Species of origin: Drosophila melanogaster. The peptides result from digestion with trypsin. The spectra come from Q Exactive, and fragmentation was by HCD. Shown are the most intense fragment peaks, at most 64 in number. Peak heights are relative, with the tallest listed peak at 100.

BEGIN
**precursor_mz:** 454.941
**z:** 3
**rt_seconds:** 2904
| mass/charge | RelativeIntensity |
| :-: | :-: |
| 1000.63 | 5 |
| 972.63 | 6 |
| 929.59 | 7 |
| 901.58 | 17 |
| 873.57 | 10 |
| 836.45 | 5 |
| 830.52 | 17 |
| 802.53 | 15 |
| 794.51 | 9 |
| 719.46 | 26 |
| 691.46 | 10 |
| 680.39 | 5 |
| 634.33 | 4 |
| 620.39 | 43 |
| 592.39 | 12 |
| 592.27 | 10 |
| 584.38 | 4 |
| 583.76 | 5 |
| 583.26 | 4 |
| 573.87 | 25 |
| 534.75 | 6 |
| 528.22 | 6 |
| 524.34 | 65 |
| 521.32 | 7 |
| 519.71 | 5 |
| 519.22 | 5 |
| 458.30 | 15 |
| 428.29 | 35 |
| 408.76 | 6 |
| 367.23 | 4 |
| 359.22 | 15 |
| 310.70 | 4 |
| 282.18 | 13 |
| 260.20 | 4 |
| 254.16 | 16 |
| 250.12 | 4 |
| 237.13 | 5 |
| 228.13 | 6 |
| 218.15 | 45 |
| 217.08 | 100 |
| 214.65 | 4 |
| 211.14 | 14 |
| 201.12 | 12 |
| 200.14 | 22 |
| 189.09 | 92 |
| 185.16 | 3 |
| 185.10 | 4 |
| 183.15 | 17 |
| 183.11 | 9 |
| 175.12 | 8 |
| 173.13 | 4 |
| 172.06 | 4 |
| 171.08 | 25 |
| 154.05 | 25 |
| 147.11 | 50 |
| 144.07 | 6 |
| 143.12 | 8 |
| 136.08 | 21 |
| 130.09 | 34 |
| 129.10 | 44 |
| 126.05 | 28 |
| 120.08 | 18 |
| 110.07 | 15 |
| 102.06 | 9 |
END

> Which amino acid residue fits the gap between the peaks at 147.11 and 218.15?
A residue mass of 71.04, that of alanine (A), matches the observed gap of 71.04.

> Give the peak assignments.
* 147.11 = y1 +K
* 218.15 = y2 +A
* 428.29 = y4 +PL
* 214.65 = y4(2+)
* 584.38 = y6 +GV
* 794.51 = y8 +PL
* 524.34 = y10(2+) +PR
* 573.87 = y11(2+) +V
* 217.08 = b2 +SE
* 129.10 = y1-H2O
* 130.09 = y1-NH3
* 200.14 = y2-H2O
* 201.12 = y2-NH3
* 189.09 = a2
* 183.15 = PL-CO internal
* 211.14 = PL internal
* 254.16 = PR internal
* 282.18 = PLA internal
* 367.23 = PLGV internal
* 521.32 = PRPLG internal
* 620.39 = PRPLGV internal
* 102.06 = immonium E

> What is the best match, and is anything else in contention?
SEVPRPLGVPLAK (prob. 0.99)

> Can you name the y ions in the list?
y1, y2, y4, y6, y8, y10 and y11.

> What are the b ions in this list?
b2.